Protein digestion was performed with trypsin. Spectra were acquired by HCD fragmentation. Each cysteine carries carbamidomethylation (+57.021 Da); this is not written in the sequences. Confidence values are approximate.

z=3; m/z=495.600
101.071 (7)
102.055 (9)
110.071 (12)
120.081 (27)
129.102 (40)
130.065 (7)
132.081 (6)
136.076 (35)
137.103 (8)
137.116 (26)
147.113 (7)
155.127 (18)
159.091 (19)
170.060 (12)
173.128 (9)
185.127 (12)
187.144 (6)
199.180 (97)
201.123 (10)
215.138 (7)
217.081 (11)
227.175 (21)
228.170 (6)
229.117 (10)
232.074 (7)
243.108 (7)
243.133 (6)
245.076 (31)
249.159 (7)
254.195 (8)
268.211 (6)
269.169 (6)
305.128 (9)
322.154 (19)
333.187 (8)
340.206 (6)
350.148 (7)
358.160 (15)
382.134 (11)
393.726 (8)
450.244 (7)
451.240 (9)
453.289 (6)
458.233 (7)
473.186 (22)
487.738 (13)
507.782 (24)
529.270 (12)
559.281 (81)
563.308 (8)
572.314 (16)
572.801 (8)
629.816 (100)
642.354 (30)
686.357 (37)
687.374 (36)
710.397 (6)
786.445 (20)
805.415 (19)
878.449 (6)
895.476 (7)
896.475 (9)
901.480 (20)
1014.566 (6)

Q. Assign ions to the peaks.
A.
* 102.055 = immonium E
* 199.180 = a2
* 201.123 = int. ID-CO
* 215.138 = int. EL-CO
* 217.081 = int. DE-CO
* 227.175 = b2
* 228.170 = int. VK
* 229.117 = int. ID
* 243.133 = int. EL
* 245.076 = int. DE
* 333.187 = y3
* 358.160 = int. IDE
* 393.726 = y7++
* 451.240 = y8++
* 473.186 = int. DELN[Deamidated]
* 507.782 = y9++
* 559.281 = y5
* 629.816 = y11++
* 686.357 = y12++
* 687.374 = y6
* 786.445 = y7
* 901.480 = y8

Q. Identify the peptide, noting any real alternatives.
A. IIDELN[Deamidated]VKPEGTR 99%

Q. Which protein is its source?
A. Collagen alpha-3(VI) chain (COL6A3, P12111), residues 862 to 874.